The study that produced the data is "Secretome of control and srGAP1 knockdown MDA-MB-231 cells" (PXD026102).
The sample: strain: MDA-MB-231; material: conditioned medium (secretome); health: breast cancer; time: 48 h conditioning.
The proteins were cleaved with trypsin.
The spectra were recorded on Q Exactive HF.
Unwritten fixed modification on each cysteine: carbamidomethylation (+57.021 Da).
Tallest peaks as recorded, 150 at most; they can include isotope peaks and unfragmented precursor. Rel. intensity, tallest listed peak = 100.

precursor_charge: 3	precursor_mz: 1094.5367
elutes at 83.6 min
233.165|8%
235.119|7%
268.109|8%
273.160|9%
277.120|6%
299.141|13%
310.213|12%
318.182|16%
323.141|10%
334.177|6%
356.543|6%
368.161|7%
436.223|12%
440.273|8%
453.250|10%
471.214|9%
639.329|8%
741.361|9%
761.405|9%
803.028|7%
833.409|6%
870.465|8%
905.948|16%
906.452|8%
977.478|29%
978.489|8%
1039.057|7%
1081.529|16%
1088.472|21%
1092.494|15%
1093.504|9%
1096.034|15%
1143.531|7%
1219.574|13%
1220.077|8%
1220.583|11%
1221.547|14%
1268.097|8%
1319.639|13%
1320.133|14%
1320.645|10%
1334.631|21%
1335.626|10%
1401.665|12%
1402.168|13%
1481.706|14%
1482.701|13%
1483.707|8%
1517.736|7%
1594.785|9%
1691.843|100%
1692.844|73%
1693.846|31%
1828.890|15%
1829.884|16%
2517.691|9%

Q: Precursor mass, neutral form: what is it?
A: The calculation (m/z − 1.00728) × 3 returns 3280.588 Da.

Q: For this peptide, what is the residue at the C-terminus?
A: It is arginine (R).

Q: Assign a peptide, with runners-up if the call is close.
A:
- FGLYYSLFEWFHPLFLEDESSSFHKR, probability 99%

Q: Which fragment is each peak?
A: 235.119: int HP | 277.120: int FE | 318.182: b3 | 334.177: int GLY | 440.273: y3 | 471.214: int WFH | 741.361: y12++ | 761.405: y6 | 905.948: y15-H2O++ | 906.452: y15-H2O++ isotope | 977.478: y8 | 978.489: y8 isotope | 1081.529: y17++ | 1092.494: y9 | 1093.504: y9 isotope | 1219.574: y19++ | 1220.077: y19++ isotope | 1220.583: y19++ 2nd isotope | 1221.547: y10 | 1319.639: y21++ | 1320.133: y21++ isotope | 1320.645: y21++ 2nd isotope | 1334.631: y11 | 1335.626: y11 isotope | 1481.706: y12 | 1482.701: y12 isotope | 1483.707: y12 2nd isotope | 1594.785: y13 | 1691.843: y14 | 1692.844: y14 isotope | 1693.846: y14 2nd isotope | 1828.890: y15 | 1829.884: y15 isotope

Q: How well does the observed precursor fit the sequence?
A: Theoretical m/z 1094.5292; mass error +6.8 ppm.

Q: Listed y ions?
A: y3, y6, y8, y9, y10, y11, y12, y13, y14, y15, y17, y19 and y21.

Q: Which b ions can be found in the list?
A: b3.

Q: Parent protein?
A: Plasma alpha-L-fucosidase (FUCA2, Q9BTY2), residues 177 to 202.